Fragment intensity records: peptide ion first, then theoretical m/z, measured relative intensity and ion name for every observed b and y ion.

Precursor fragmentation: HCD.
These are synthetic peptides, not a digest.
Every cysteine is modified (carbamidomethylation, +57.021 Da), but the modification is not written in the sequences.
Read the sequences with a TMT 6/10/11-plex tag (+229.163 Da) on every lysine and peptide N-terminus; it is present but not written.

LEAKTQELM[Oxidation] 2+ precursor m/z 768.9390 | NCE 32
166.053 0.06 "y1"
279.137 0.05 "y2"
343.254 0.14 "b1"
450.800 0.08 "b4++"
472.297 0.14 "b2"
501.323 0.06 "b5++"
543.334 0.05 "b3"
565.353 0.21 "b6++"
629.874 1.00 "b7++"
686.416 0.91 "b8++"
900.592 0.02 "b4"
994.544 0.01 "y6"
1065.581 0.02 "y7"
1129.698 0.01 "b6"
1194.624 0.02 "y8"
1258.741 0.02 "b7"

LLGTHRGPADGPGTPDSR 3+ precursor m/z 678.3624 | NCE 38
175.119 0.15 "y1"
262.151 1.00 "y2"
343.254 0.11 "b1"
454.287 0.09 "b6++"
456.338 0.05 "b2"
474.231 0.03 "y4"
566.843 0.03 "b9++"
624.357 0.75 "b10++"
652.867 0.03 "b11++"
729.353 0.02 "y7"
729.904 0.04 "b13++"
780.428 0.05 "b14++"
786.374 0.38 "y8"
789.374 0.03 "y16++"
845.916 0.04 "y17++"
886.468 0.47 "b16++"
929.984 0.05 "b17++"
1126.512 0.06 "y12"

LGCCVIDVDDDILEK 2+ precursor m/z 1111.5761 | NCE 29
343.254 0.30 "b1"
376.276 0.73 "y1"
400.276 0.05 "b2"
505.318 0.28 "y2"
560.306 0.07 "b3"
618.402 0.26 "y3"
731.486 0.64 "y4"
819.405 0.28 "b5"
846.513 0.47 "y5"
932.490 0.46 "b6"
961.540 0.48 "y6"
1047.516 1.00 "b7"
1076.567 0.21 "y7"
1146.585 0.38 "b8"
1175.636 0.74 "y8"
1261.612 0.41 "b9"
1290.663 0.36 "y9"
1376.639 0.46 "b10"
1403.747 0.24 "y10"
1491.666 0.46 "b11"
1502.815 0.11 "y11"
1604.750 0.10 "b12"
1717.834 0.20 "b13"
1846.876 0.23 "b14"
1879.898 0.11 "y14"

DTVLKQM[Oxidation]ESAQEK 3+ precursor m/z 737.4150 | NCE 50
345.197 1.00 "b1"
376.276 0.54 "y1"
446.245 1.00 "b2"
505.318 0.19 "y2"
508.331 0.17 "b5++"
545.313 0.76 "b3"
572.361 0.05 "b6++"
633.377 0.08 "y3"
658.397 0.36 "b4"
704.414 0.10 "y4"
791.446 0.06 "y5"
920.489 0.02 "y6"
1015.655 0.02 "b5"

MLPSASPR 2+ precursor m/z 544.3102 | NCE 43
175.119 0.40 "y1"
272.172 0.29 "y2"
307.666 0.02 "y6++"
359.204 0.07 "y3"
361.211 1.00 "b1"
430.241 0.05 "y4"
474.295 0.63 "b2"
517.273 0.05 "y5"
571.348 0.02 "b3"
614.326 0.29 "y6"
658.380 0.17 "b4"
727.410 0.10 "y7"
729.417 0.12 "b5"
816.449 0.05 "b6"

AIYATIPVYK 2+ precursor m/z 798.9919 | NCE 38
301.207 0.81 "b1"
376.276 0.37 "y1"
414.291 0.58 "b2"
539.339 0.36 "y2"
577.355 0.32 "b3"
638.407 0.05 "y3"
648.392 0.30 "b4"
735.460 1.00 "y4"
749.440 0.47 "b5"
848.544 0.08 "y5"
862.524 0.19 "b6"
949.592 0.07 "y6"
1020.629 0.07 "y7"
1058.645 0.02 "b8"
1183.692 0.06 "y8"
1296.776 0.01 "y9"

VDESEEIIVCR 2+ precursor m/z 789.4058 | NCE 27
175.119 0.45 "y1"
329.239 0.48 "b1"
335.150 0.14 "y2"
434.218 0.14 "y3"
444.266 1.00 "b2"
547.302 0.12 "y4"
573.308 0.37 "b3"
660.386 0.31 "y5"
918.425 0.39 "b6"
1005.503 0.19 "y8"
1031.509 0.27 "b7"
1134.546 0.34 "y9"
1144.594 0.27 "b8"
1243.662 0.11 "b9"
1249.573 0.26 "y10"
1403.693 0.08 "b10"

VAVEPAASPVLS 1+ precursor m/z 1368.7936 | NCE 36
219.134 0.03 "y2"
329.239 0.54 "b1"
400.276 1.00 "b2"
415.255 0.07 "y4"
499.344 0.76 "b3"
502.287 0.01 "y5"
628.387 0.94 "b4"
725.440 0.14 "b5"
741.414 0.02 "y8"
796.477 0.25 "b6"
867.514 0.15 "b7"
954.546 0.10 "b8"
1150.667 0.02 "b10"

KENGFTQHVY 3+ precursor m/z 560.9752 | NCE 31
182.081 0.02 "y1"
281.150 0.03 "y2"
418.208 0.01 "y3"
444.271 0.02 "b4++"
517.805 0.06 "b5++"
568.329 0.13 "b6++"
632.359 1.00 "b7++"
700.888 0.15 "b8++"
1135.651 0.02 "b6"
1263.710 0.03 "b7"